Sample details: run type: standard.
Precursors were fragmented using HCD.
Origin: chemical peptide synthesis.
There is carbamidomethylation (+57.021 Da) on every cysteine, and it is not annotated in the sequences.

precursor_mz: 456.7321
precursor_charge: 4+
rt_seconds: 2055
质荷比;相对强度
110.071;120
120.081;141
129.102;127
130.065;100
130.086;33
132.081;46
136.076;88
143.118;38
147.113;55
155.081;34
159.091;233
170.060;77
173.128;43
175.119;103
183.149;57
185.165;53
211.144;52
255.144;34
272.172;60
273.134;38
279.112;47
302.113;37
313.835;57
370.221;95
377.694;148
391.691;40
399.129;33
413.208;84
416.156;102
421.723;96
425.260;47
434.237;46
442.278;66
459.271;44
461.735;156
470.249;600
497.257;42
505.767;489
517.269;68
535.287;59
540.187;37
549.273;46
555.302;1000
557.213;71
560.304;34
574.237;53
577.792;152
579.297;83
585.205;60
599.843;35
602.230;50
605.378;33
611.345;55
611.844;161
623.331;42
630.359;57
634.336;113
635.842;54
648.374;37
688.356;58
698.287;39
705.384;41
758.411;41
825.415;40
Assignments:
m/z 175.119: y1+
m/z 272.172: y2+
m/z 549.273: y4+
m/z 705.384: y5+
m/z 421.723: y6++
m/z 470.249: y7++
m/z 313.835: y7+++
m/z 505.767: y8++
m/z 555.302: y9++
m/z 611.844: y10++
m/z 302.113: b2+
m/z 416.156: b3+
m/z 602.230: b4+
m/z 255.144: y2-NH3+
m/z 688.356: y5-NH3+
m/z 413.208: y6-NH3++
m/z 461.735: y7-NH3++
m/z 497.257: y8-NH3++
m/z 399.129: b3-NH3+
m/z 585.205: b4-NH3+
m/z 698.287: b5-NH3+
m/z 574.237: a4+
m/z 110.071: immonium H
m/z 136.076: immonium Y
m/z 159.091: immonium W
Candidate: WDNWIVAPHRYNPR
Reliability: 0.99
Elemental formula: C85H118N26O20
Calculated monoisotopic mass: 1822.9016 Da
Precursor error: -1.2 ppm
Cleavages seen: 11 of 13